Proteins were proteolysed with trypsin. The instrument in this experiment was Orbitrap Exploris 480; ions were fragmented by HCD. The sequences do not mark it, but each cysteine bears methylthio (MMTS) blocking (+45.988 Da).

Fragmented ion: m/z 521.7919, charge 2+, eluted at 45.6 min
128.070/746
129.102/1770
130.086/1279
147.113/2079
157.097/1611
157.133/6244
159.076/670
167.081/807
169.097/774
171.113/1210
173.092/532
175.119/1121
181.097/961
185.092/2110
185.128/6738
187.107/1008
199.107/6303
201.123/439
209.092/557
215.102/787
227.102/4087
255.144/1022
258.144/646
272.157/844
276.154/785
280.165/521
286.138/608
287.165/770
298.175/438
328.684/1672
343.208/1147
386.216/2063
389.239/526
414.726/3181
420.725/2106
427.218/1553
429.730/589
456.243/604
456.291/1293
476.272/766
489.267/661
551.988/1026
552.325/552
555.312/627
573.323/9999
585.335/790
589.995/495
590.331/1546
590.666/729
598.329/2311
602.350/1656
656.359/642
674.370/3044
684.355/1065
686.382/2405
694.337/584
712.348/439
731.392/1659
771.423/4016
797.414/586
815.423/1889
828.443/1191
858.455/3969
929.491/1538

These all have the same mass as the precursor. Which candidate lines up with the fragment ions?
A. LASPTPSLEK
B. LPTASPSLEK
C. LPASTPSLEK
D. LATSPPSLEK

Option A. Count the b and y ions that match: 14 for A, 8 for B, 8 for C and 10 for D.

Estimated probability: 99%
Assigned peaks: y1 at 147.11 | y2 at 276.15 | y3 at 389.24 | y4 at 476.27 | y5 at 573.32 | y5(2+) at 287.17 | y6 at 674.37 | y7 at 771.42 | y7(2+) at 386.22 | y8 at 858.46 | y8(2+) at 429.73 | y9 at 929.49 | b2 at 185.13 | b3 at 272.16 | y1-H2O at 129.10 | y1-NH3 at 130.09 | y2-H2O at 258.14 | y5-H2O at 555.31 | y6-H2O at 656.36 | y6-H2O(2+) at 328.68 | y8-H2O(2+) at 420.73 | y9-H2O(2+) at 456.24 | a2 at 157.13 | internal-SP-CO at 157.10 | internal-AS at 159.08 | internal-SP-H2O at 167.08 | internal-PT-CO at 171.11 | internal-PT-H2O at 181.10 | internal-SP at 185.09 | internal-PT at 199.11 | internal-SL at 201.12 | internal-PSL-H2O at 280.17 | internal-SPT at 286.14 | internal-PSL at 298.18 | internal-PSLE at 427.22